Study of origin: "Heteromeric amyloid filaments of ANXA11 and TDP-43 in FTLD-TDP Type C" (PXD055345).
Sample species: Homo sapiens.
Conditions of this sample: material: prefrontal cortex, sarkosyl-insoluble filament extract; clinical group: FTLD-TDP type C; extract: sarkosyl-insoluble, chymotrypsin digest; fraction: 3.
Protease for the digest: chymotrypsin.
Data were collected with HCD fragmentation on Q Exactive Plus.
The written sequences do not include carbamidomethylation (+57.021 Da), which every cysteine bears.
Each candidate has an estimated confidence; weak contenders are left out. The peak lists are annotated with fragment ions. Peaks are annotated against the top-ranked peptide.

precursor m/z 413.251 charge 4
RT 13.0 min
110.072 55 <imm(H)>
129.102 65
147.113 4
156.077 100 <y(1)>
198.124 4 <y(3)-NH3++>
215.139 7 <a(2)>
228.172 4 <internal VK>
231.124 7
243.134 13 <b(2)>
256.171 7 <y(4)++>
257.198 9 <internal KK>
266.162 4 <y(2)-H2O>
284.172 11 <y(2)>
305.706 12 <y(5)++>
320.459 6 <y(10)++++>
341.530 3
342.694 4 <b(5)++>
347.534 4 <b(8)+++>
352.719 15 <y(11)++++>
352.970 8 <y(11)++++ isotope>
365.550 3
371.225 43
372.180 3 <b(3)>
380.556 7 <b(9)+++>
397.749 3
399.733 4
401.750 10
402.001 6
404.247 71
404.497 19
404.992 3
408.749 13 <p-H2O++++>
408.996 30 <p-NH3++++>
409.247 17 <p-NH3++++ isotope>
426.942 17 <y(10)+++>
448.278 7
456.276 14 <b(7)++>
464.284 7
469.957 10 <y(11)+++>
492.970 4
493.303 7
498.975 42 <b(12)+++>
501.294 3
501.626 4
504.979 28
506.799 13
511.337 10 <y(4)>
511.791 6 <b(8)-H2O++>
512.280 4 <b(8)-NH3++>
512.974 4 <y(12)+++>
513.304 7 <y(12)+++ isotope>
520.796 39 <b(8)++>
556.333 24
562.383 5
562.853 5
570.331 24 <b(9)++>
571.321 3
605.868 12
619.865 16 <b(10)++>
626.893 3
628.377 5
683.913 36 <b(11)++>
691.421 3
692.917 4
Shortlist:
1) LEERRVKEVVKKH [confident]
Theoretical neutral mass: 1648.9737 Da
Matched intensity: 60%
Neutral mass: 1648.975 Da
Order not shown by the fragments: V6-K7